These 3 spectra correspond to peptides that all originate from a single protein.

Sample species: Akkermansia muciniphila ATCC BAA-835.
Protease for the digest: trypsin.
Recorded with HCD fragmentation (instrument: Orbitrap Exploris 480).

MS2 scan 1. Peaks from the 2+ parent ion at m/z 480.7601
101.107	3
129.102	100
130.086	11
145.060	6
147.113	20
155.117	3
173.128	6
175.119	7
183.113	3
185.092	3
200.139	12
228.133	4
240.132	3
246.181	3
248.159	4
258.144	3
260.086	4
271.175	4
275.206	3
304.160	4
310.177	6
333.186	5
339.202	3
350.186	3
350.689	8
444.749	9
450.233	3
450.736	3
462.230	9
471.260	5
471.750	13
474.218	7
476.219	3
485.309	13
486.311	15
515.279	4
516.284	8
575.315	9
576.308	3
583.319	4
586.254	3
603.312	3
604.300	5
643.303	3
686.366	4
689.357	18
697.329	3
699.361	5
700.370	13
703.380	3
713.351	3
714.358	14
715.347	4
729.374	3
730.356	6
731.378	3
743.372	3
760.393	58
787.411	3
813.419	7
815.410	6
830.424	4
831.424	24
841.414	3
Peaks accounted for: 175.119 -> y1; 304.160 -> y2; 604.300 -> y5; 703.380 -> y6; 760.393 -> y7; 258.144 -> b3; 485.309 -> b5; 743.372 -> y7-17; 183.113 -> b2-18; 240.132 -> b3-18; 339.202 -> b4-18; 173.128 -> a2; 471.750 -> prec-18^2+; 101.107 -> Imm-K
Leading candidate: TVGVKGDER (firm)

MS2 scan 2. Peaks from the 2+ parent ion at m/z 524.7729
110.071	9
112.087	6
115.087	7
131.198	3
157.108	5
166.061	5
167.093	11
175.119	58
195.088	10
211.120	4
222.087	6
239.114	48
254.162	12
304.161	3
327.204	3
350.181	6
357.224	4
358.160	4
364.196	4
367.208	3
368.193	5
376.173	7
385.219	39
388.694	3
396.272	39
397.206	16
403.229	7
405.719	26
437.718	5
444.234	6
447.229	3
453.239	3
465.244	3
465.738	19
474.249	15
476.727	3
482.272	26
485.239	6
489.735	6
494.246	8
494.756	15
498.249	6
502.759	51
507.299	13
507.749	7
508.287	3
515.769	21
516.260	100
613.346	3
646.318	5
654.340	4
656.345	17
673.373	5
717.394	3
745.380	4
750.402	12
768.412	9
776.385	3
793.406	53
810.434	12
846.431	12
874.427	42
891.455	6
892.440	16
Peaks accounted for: 175.119 -> y1; 304.161 -> y2; 403.229 -> y3; 673.373 -> y5; 810.434 -> y6; 405.719 -> y6^2+; 474.249 -> y7^2+; 239.114 -> b2; 376.173 -> b3; 646.318 -> b5; 745.380 -> b6; 874.427 -> b7; 437.718 -> b7^2+; 157.108 -> y1-18; 385.219 -> y3-18; 656.345 -> y5-17; 793.406 -> y6-17; 397.206 -> y6-17^2+; 465.244 -> y7-18^2+; 465.738 -> y7-17^2+; 358.160 -> b3-18; 211.120 -> a2; 717.394 -> a6; 846.431 -> a7; 515.769 -> prec-18^2+; 516.260 -> prec-17^2+; 110.071 -> Imm-H; 112.087 -> Imm-R-17
Leading candidate: THHNRVER (firm)

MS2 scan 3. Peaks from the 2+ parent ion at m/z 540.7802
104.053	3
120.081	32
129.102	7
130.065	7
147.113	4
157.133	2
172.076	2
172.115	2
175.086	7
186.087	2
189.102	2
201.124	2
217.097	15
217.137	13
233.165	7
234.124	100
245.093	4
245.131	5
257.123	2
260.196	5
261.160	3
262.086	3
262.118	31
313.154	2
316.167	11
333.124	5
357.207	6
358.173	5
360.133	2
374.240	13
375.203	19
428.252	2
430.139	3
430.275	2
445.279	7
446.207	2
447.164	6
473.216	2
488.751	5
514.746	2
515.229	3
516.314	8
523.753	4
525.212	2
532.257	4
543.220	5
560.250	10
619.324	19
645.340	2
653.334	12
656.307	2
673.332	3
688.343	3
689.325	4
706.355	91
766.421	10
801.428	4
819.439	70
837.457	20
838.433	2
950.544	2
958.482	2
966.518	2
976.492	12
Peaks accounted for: 147.113 -> y1; 260.196 -> y2; 374.240 -> y3; 445.279 -> y4; 516.314 -> y5; 619.324 -> y6; 706.355 -> y7; 819.439 -> y8; 262.118 -> b2; 375.203 -> b3; 129.102 -> y1-18; 428.252 -> y4-17; 688.343 -> y7-18; 689.325 -> y7-17; 801.428 -> y8-18; 245.093 -> b2-17; 358.173 -> b3-17; 234.124 -> a2; 186.087 -> int AN; 201.124 -> int LS; 233.165 -> int FL-28; 257.123 -> int AAN; 261.160 -> int FL; 262.086 -> int SCA; 333.124 -> int SCAA; 360.133 -> int CAAN; 120.081 -> Imm-F
Leading candidate: NFLSCAANLK (firm)

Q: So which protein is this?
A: GMP synthase (glutamine-hydrolyzing) (Amuc_0738, B2UQ39).

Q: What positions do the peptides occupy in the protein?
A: NFLSCAANLK (182-191), THHNRVER (337-344), TVGVKGDER (438-446).

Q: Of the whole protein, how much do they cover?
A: That is 27 of 507 residues, so 5%.